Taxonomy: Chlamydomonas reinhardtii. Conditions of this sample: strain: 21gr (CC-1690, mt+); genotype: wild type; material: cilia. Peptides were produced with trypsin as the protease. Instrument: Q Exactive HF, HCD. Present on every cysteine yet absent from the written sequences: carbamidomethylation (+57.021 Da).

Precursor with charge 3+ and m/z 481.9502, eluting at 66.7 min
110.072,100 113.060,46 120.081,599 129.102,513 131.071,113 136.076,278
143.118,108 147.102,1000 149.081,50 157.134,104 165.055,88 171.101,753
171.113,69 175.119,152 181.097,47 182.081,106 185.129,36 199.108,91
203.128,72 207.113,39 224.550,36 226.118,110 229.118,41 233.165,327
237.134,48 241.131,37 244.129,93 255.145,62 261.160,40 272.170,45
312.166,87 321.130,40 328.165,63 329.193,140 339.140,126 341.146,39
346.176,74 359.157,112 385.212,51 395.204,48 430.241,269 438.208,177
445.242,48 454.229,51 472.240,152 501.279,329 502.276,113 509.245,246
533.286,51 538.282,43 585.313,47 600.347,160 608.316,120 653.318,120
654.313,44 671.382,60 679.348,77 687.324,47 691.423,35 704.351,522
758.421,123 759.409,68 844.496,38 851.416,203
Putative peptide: IKPTFVSAVATGPR - near certain, 99%
Formula: C66H110N18O18; Theoretical neutral mass: 1442.8245 Da; Precursor mass error: +2.9 ppm; Explained intensity: 25%; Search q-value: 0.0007; Precursor neutral mass: 1442.829 Da; Cleavage: one end was not made by the enzyme; Stretches of unproven order: I1-V6
Ions assigned:
110.072,100(none) 113.060,46(none) 120.081,599(Imm-F) 129.102,513(none) 131.071,113(none) 136.076,278(none)
143.118,108(none) 147.102,1000(none) 149.081,50(none) 157.134,104(none) 165.055,88(none) 171.101,753(none)
171.113,69(none) 175.119,152(y1) 181.097,47(none) 182.081,106(none) 185.129,36(none) 199.108,91(none)
203.128,72(none) 207.113,39(y4-NH3^2) 224.550,36(none) 226.118,110(none) 229.118,41(none) 233.165,327(none)
237.134,48(none) 241.131,37(none) 244.129,93(none) 255.145,62(y2-NH3) 261.160,40(none) 272.170,45(y2)
312.166,87(y3-NH3) 321.130,40(none) 328.165,63(internal PTF-H2O) 329.193,140(y3) 339.140,126(none) 341.146,39(none)
346.176,74(internal PTF) 359.157,112(none) 385.212,51(none) 395.204,48(none) 430.241,269(y4) 438.208,177(none)
445.242,48(internal PTFV) 454.229,51(none) 472.240,152(none) 501.279,329(y5) 502.276,113(none) 509.245,246(none)
533.286,51(none) 538.282,43(none) 585.313,47(none) 600.347,160(y6) 608.316,120(none) 653.318,120(none)
654.313,44(none) 671.382,60(y7) 679.348,77(none) 687.324,47(none) 691.423,35(none) 704.351,522(none)
758.421,123(y8) 759.409,68(none) 844.496,38(b8) 851.416,203(none)